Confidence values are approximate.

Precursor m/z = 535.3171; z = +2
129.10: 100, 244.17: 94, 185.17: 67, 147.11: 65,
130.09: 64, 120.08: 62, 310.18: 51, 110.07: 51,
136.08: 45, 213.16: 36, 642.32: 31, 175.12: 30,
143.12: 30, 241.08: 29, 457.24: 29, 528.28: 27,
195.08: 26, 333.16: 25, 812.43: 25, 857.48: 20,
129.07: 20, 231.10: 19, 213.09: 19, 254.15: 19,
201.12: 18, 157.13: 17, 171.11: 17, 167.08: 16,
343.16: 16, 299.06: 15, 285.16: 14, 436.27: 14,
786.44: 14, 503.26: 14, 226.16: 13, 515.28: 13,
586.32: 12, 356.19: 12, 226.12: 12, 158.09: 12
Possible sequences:
- VLASLAGVDPK: 99%
Chemical formula: C48H84N12O15; Precursor error: +1.6 ppm; Backbone bonds with an ion: 6 of 10; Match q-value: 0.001; Organism: Mus musculus; Observed mass: 1068.620 Da
Interpreted peaks:
- 129.10: y1-H2O+
- 244.17: y2+
- 185.17: a2+
- 147.11: y1+
- 130.09: y1-NH3+
- 213.16: b2+
- 857.48: y9+
- 343.16: int(AGVD)
- 786.44: y8+
- 226.16: y2-H2O+
- 515.28: y5+
- 586.32: y6+

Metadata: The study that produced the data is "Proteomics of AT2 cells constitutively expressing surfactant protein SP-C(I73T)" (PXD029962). The material is from Mus musculus. Sample conditions: strain: C57BL/6J; material: isolated lung alveolar type 2 cells; genotype: Sftpc I73T knock-in (I73T/CreERT). The proteins had been digested by trypsin. Acquisition: HCD on Q Exactive HF.